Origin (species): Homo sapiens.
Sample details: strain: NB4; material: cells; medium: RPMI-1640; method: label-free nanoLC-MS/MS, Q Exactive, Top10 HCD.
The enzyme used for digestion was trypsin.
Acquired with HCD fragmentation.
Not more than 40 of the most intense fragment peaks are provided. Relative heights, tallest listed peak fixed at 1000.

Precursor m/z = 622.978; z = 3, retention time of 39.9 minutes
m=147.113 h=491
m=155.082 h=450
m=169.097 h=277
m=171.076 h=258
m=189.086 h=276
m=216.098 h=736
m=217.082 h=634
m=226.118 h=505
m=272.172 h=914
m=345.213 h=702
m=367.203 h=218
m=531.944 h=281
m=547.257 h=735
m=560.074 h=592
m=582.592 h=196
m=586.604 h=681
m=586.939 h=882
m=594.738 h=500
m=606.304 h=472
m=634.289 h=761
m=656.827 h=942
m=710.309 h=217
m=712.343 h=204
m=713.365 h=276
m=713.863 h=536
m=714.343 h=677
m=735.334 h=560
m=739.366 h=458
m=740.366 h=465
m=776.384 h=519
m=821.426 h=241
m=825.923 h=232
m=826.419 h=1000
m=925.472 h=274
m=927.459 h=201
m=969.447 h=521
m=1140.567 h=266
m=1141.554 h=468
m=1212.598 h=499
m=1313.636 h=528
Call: SQ(+0.98)GPALTASQSVHEQPTK
How sure: probable, 85%
Could also be: SQGPALTASQ(+0.98)SVHEQPTK (unlikely, 15%)
Chemical formula: C78H127N23O30
Monoisotopic mass: 1865.9119 Da
Protein: TRAF2 and NCK-interacting protein kinase (TNIK, Q9UKE5)
Neutral mass: 1865.912 Da
Order taken from the database: S1-Q2, P4-A5, S9-Q10, S11-V12, H13-Q15, P16-T17
Explained peaks, taking the likeliest candidate:
| m/z | ion |
|---|---|
| 147.11 | y1 |
| 345.21 | y3 |
| 739.37 | y6 |
| 925.47 | y8 |
| 1140.57 | y10 |
| 606.30 | y11++ |
| 656.83 | y12++ |
| 713.37 | y13++ |
| 531.94 | y15+++ |
| 825.92 | y16++ |
| 217.08 | b2 |
| 189.09 | a2 |
| 226.12 | internal-GPA |